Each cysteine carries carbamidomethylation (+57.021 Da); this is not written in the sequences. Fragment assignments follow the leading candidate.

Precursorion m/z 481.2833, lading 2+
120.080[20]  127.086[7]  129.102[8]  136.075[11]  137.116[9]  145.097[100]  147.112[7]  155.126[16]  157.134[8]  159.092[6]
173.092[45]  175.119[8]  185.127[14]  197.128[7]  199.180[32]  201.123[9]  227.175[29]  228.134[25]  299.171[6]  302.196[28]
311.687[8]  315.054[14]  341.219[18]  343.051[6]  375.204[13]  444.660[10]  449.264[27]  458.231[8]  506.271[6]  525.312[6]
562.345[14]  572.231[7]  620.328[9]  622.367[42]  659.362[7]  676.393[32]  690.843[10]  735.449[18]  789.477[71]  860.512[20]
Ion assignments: [(155.126, "y1"), (302.196, "y2"), (449.264, "y3"), (562.345, "y4"), (676.393, "y5"), (789.477, "y6"), (860.512, "y7"), (173.092, "b2"), (137.116, "y1-H2O"), (659.362, "y5-NH3"), (145.097, "a2"), (157.134, "internal-AL-CO"), (185.127, "internal-AL"), (228.134, "internal-LN"), (299.171, "internal-ALN"), (341.219, "internal-LNL"), (375.204, "internal-NLF"), (120.080, "imm(F)")]
Potential peptides:
* TALNLFFK(+8) 99%
Mods: a heavy SILAC label on K8
Calculated mass: 960.5524 Da
Precursor error: -0.4 ppm
Share of listed intensity explained: 64%
Backbone bonds with an ion: 7 of 7
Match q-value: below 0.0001
Source protein: Coatomer subunit alpha (COPA, P53621)
Position in protein: 1107-1114
Protein's organism: Homo sapiens
Neutral mass: 960.552 Da
Stretches of unproven order: none

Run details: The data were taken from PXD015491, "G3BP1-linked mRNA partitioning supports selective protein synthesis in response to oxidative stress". Material from Homo sapiens was analysed. Protease: trypsin. The measurements used Orbitrap Fusion Lumos as the mass spectrometer and HCD for fragmentation.